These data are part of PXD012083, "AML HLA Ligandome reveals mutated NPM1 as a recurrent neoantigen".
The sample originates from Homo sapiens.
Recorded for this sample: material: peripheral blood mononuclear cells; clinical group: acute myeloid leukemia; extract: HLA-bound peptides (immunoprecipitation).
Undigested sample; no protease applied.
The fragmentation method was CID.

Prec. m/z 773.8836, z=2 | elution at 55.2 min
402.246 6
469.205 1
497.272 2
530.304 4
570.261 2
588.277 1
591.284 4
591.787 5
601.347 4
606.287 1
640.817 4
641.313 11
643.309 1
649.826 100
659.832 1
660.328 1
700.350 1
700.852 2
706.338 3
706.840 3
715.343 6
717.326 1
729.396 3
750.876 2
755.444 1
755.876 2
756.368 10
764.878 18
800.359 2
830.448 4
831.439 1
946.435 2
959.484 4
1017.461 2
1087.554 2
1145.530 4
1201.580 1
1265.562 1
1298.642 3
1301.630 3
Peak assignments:
m/z 402.246: y3
m/z 469.205: internal PNQE
m/z 530.304: y4
m/z 570.261: b5-18
m/z 588.277: b5
m/z 601.347: y5
m/z 640.817: y11-18^2
m/z 641.313: y11-17^2
m/z 649.826: y11^2
m/z 700.350: y12^2
m/z 706.338: b12-18^2
m/z 706.840: b12-17^2
m/z 715.343: b12^2
m/z 717.326: b6
m/z 729.396: y6
m/z 764.878: prec-18^2
m/z 800.359: b7-18
m/z 830.448: y7
m/z 946.435: b8
m/z 959.484: y8
m/z 1017.461: b9
m/z 1087.554: y9
m/z 1145.530: b10
m/z 1201.580: y10
m/z 1298.642: y11
m/z 1301.630: b11
Assignment: FTPNQETQAQRQV
Est. probability: 99%
PTMs: none | Monoisotopic mass: 1545.7536 Da | Error: -0.6 ppm | Source protein: Myeloid cell nuclear differentiation antigen (MNDA, P41218) | Protein positions: 188-200 | Taxon: Homo sapiens | Neutral mass: 1545.753 Da | Stretches of unproven order: none